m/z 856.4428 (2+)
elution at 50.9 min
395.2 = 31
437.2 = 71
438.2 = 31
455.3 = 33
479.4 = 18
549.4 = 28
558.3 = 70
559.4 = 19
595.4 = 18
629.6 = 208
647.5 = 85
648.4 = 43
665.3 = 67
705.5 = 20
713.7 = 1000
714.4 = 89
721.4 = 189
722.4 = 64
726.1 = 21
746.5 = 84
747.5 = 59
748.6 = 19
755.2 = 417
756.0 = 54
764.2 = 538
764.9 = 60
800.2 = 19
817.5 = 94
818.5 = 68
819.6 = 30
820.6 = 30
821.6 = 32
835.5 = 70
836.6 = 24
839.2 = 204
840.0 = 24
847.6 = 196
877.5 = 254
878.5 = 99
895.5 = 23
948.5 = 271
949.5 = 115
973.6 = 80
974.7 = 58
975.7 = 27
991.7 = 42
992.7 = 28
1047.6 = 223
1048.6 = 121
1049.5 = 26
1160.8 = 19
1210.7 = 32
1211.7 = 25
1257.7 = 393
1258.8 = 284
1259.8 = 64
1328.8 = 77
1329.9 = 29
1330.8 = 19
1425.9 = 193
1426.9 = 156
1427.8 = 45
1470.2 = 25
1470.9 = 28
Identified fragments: {"395.2": "y3", "558.3": "y4", "721.4": "y5", "877.5": "y7", "948.5": "y8", "1047.6": "y9", "1257.7": "y11", "629.6": "y11(2+)", "1328.8": "y12", "1425.9": "y13", "713.7": "y13(2+)", "764.2": "y14(2+)", "455.3": "b5", "835.5": "b9", "991.7": "b11", "755.2": "y14-18(2+)", "437.2": "b5-18", "647.5": "b7-18", "746.5": "b8-18", "817.5": "b9-18", "973.6": "b11-18", "847.6": "p-18(2+)", "559.4": "y4 iso1", "722.4": "y5 iso1", "836.6": "b9 iso1", "878.5": "y7 iso1", "949.5": "y8 iso1", "992.7": "b11 iso1", "1048.6": "y9 iso1", "1258.8": "y11 iso1", "1329.9": "y12 iso1", "1426.9": "y13 iso1"}
Putative IDs:
  ANTPAPIVAGVYYGYR (confidence 0.99)
Modified residues: none | Elemental formula: C80H118N20O22 | Theoretical neutral mass: 1710.8730 Da | Matched intensity: 81% | Bond coverage: 10 of 15 | Residues whose order the peaks leave open: A1-N2, P6-I7, G10-V11, G14-R16

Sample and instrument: Sample details: run type: fraction series; organism: Methanosaeta and Candidatus Velamenicoccus archaeovorus (enrichment culture); material: cells; medium: methanogenic medium with limonene as carbon source; extract: 10 000 S pellet (10kS cells); fraction: gel slice 04. Proteins were proteolysed with trypsin. Acquired on LTQ Orbitrap Velos with CID. Low-resolution MS/MS; allow 0.5 m/z on fragment masses.